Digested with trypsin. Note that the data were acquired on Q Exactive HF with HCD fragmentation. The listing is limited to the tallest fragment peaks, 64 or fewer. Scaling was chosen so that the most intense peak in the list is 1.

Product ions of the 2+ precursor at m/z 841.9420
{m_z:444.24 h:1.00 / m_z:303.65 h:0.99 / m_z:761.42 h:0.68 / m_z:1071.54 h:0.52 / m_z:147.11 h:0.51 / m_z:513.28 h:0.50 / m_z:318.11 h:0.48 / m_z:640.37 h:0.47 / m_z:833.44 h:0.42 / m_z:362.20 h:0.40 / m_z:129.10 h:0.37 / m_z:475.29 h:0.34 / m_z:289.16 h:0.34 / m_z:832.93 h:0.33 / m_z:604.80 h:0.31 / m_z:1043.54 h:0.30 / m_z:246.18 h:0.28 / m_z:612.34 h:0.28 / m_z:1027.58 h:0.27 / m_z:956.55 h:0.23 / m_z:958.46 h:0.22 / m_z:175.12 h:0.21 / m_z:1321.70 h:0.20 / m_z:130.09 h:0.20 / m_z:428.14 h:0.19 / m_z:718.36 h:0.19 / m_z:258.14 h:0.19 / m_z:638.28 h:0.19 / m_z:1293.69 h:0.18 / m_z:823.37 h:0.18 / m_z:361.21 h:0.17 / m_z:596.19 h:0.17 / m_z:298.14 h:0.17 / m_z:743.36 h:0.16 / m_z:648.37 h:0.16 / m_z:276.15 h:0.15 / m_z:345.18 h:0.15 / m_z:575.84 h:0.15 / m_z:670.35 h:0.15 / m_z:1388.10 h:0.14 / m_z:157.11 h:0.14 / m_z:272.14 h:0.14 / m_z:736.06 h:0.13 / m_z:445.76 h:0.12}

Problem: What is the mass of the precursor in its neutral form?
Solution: Evaluating 2 × (m/z − 1.00728) gives 1681.869 Da.

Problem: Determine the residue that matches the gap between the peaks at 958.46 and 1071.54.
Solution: The interval measures 113.08 and matches leucine or isoleucine (L/I), residue mass 113.08.

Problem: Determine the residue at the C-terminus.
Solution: Lysine (K)

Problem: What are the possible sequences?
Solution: RQLDTETNLHLNTK
ID confidence: 0.99

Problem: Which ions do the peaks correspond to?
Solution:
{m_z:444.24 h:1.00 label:unknown / m_z:303.65 h:0.99 label:unknown / m_z:761.42 h:0.68 label:unknown / m_z:1071.54 h:0.52 label:b9 / m_z:147.11 h:0.51 label:y1 / m_z:513.28 h:0.50 label:b4 / m_z:318.11 h:0.48 label:unknown / m_z:640.37 h:0.47 label:unknown / m_z:833.44 h:0.42 label:parent-NH3++ / m_z:362.20 h:0.40 label:y3 / m_z:129.10 h:0.37 label:y1-H2O / m_z:475.29 h:0.34 label:y4 / m_z:289.16 h:0.34 label:unknown / m_z:832.93 h:0.33 label:parent-H2O++ / m_z:604.80 h:0.31 label:b10++ / m_z:1043.54 h:0.30 label:a9 / m_z:246.18 h:0.28 label:unknown / m_z:612.34 h:0.28 label:y5 / m_z:1027.58 h:0.27 label:unknown / m_z:956.55 h:0.23 label:unknown / m_z:958.46 h:0.22 label:b8 / m_z:175.12 h:0.21 label:unknown / m_z:1321.70 h:0.20 label:b11 / m_z:130.09 h:0.20 label:y1-NH3 / m_z:428.14 h:0.19 label:unknown / m_z:718.36 h:0.19 label:b12++ / m_z:258.14 h:0.19 label:unknown / m_z:638.28 h:0.19 label:unknown / m_z:1293.69 h:0.18 label:a11 / m_z:823.37 h:0.18 label:unknown / m_z:361.21 h:0.17 label:unknown / m_z:596.19 h:0.17 label:unknown / m_z:298.14 h:0.17 label:unknown / m_z:743.36 h:0.16 label:b6 / m_z:648.37 h:0.16 label:unknown / m_z:276.15 h:0.15 label:unknown / m_z:345.18 h:0.15 label:y3-NH3 / m_z:575.84 h:0.15 label:unknown / m_z:670.35 h:0.15 label:unknown / m_z:1388.10 h:0.14 label:unknown / m_z:157.11 h:0.14 label:unknown / m_z:272.14 h:0.14 label:unknown / m_z:736.06 h:0.13 label:unknown / m_z:445.76 h:0.12 label:unknown}

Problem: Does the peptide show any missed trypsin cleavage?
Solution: The sequence shows 1: after R1.

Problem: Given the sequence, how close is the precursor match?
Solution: Error in ppm: -3.1 (calculated m/z 841.9446).

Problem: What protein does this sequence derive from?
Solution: Nucleoprotein TPR (TPR, P12270, Homo sapiens), residues 878 to 891.